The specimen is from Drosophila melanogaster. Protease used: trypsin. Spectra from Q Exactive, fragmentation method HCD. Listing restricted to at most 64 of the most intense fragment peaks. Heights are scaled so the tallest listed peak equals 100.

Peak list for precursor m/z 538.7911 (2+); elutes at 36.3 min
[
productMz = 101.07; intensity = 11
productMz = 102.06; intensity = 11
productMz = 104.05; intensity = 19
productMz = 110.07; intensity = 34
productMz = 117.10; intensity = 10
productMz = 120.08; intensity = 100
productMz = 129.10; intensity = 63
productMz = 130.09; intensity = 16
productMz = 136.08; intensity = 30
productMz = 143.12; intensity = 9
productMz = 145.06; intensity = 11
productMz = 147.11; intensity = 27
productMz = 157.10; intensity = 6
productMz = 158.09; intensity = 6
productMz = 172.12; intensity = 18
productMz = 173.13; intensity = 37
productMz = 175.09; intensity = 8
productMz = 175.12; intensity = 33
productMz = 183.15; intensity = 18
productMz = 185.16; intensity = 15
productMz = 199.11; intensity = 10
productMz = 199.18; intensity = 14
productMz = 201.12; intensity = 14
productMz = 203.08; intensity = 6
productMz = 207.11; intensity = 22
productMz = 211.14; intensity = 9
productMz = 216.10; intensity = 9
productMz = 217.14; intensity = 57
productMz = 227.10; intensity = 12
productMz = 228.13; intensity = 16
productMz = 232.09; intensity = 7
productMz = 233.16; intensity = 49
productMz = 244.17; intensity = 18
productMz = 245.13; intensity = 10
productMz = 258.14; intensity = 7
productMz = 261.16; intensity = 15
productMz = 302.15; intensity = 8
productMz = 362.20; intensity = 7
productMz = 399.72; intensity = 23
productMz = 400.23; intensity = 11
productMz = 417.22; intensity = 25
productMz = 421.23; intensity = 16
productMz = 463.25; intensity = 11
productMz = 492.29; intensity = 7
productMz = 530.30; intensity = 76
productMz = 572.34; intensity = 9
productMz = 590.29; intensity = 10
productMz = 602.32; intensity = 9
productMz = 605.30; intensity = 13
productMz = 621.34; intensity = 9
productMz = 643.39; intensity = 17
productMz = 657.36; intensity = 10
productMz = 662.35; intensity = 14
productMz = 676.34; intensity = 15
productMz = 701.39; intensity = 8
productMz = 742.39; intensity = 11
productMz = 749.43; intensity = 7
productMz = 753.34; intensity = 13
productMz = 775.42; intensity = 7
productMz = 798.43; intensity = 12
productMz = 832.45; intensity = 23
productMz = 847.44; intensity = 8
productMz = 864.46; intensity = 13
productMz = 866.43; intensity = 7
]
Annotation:
m/z 147.11: y1 +K
m/z 362.20: y4 +GTG
m/z 463.25: y5 +T
m/z 662.35: y7 +AQ
m/z 832.45: y9 +GI
m/z 245.13: b2 +MI
m/z 302.15: b3 +G
m/z 129.10: y1-H2O
m/z 130.09: y1-NH3
m/z 217.14: a2
m/z 101.07: imm(Q)
m/z 104.05: imm(M)
First choice: MIGIAQTGTGK (90%)
Formula: C45H81N13O15S
Calculated mass: 1075.5696 Da
Precursor error: -1.8 ppm
Cleavages seen: 6 of 10
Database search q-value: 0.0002
Protein's organism: Drosophila melanogaster
Observed mass: 1075.568 Da
Specificity: one end was not made by the enzyme
Residues the ladder does not order: M1-I2, A5-Q6, G8-G10